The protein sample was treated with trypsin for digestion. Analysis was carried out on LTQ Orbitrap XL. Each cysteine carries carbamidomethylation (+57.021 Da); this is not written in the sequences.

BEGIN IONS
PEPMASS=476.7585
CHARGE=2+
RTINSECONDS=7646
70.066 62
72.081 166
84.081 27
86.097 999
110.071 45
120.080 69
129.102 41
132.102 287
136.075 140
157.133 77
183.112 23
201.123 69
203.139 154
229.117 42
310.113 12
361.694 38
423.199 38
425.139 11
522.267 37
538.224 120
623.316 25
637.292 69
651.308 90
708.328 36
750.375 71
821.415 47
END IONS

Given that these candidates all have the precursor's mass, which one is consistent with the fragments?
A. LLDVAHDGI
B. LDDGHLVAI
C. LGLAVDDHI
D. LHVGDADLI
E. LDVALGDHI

It's B: LDDGHLVAI.

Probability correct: 99%
Assignments:
ion	m/z
y1	132.102
y2	203.139
b2	229.117
b5	538.224
b6	651.308
b7	750.375
b8	821.415
a2	201.123
a6	623.316
int(DGH)	310.113
int(DGHL)	423.199
int(DDGH)	425.139
V immonium	72.081
L/I immonium	86.097
H immonium	110.071